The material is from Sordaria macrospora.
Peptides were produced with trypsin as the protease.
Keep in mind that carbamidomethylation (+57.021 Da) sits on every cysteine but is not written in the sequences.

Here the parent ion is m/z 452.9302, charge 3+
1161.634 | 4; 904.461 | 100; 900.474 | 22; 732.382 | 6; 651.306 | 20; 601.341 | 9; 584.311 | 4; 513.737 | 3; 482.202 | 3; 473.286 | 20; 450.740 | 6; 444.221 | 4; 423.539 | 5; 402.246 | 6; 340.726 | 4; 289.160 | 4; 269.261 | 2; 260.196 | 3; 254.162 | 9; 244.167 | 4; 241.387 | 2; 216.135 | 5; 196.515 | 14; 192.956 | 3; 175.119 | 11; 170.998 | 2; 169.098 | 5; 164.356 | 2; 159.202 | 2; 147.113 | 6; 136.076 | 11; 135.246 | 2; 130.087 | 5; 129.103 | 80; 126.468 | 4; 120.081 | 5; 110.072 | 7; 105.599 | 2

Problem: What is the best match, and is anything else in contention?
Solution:
1. SKLKPAMQAINR (confidence 0.99)

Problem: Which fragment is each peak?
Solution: 175.119 y1; 216.135 b2; 289.160 y2; 402.246 y3; 450.740 y8++; 473.286 y4; 584.311 y5-NH3; 601.341 y5; 732.382 y6; 900.474 y8

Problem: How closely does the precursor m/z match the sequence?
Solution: The calculated value is m/z 452.9309, and the resulting error is -1.4 ppm.

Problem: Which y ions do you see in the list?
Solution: y1, y2, y3, y4, y5, y6 and y8.

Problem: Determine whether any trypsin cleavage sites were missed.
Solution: 1: after K2.

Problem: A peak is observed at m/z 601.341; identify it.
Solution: m/z 601.341 is assigned as y5, that is, the last 5 residues (QAINR), charge 1+.